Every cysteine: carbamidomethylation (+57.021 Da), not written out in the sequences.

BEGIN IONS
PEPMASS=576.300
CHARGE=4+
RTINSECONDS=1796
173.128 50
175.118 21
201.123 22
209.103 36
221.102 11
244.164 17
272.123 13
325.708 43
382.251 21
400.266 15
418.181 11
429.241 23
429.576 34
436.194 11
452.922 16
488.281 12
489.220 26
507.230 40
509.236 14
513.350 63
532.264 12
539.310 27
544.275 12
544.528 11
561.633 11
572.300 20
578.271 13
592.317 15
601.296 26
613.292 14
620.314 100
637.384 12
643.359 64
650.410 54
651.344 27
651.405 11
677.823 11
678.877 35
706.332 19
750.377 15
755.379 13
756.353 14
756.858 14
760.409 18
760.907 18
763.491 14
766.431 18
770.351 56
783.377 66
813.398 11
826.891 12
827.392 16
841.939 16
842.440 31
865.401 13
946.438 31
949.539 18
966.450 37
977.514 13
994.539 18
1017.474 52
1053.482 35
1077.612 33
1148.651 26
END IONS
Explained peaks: int AH (209.10); b(2) (221.10); y(2) (244.16); y(5)++ (325.71); y(6)++ (382.25); y(3) (400.27); b(4)-H2O (418.18); y(12)+++ (429.24); y(12)+++ iso1 (429.58); b(4) (436.19); y(13)+++ (452.92); b(5)-H2O (489.22); b(5) (507.23); b(9)++ (509.24); y(4) (513.35); y(10)++ (539.31); y(15)+++ (561.63); a(6) (592.32); b(11)++ (613.29); b(6) (620.31); y(12)++ (643.36); y(5) (650.41); y(13)++ (678.88); a(7) (755.38); y(14)++ (760.41); y(14)++ iso1 (760.91); y(6) (763.49); b(15)++ (770.35); b(7) (783.38); b(16)++ (826.89); b(16)++ iso1 (827.39); y(15)++ (841.94); y(15)++ iso1 (842.44); b(8) (946.44); y(18)++ (977.51); b(9) (1017.47); y(10) (1077.61); y(11) (1148.65)
Interpretation: (+26.02)-HGQSAIYYAHAGAGELHLRPK
ID confidence: 0.50
Close rivals: other (0.50)

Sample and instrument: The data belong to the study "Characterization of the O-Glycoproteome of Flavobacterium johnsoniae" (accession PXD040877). The specimen is from Flavobacterium johnsoniae UW101. Sample conditions: strain: UW101; extract: SDS-PAGE gel bands, trypsin digest. The peptides come from proteins digested with trypsin. The measurements were made on Orbitrap Fusion Lumos.